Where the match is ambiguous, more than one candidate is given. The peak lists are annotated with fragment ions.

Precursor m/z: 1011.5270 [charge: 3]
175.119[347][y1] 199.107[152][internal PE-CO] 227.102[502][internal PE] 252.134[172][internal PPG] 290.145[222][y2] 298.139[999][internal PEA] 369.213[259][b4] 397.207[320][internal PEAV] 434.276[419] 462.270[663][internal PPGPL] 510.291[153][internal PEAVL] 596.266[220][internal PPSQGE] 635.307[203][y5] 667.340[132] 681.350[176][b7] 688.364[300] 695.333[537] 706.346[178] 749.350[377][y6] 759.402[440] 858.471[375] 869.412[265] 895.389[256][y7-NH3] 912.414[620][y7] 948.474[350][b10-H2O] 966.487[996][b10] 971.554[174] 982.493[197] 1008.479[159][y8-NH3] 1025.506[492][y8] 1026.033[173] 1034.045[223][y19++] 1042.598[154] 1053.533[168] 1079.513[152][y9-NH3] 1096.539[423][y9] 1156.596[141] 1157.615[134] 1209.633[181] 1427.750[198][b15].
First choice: LASPPSQGEVPPGPLPEAVLALYNSTR[+0.9840]DR - 0.90
PTMs: citrullination on R27
Formula: C134H214N36O44
Protein match: Transforming growth factor beta-1 proprotein (TGFB1, P01137)
Protein positions: 59-87
Order taken from the database: L1-P4, P5-Q7, G8-V10, P11-L15, P16-L20, S25-R27

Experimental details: Material from Homo sapiens was analysed. Experimental condition: material: recombinant latency-associated peptide of TGF-beta1; treatment: PAD2 citrullination. Proteins were subjected to digestion with trypsin. Fragmentation: HCD.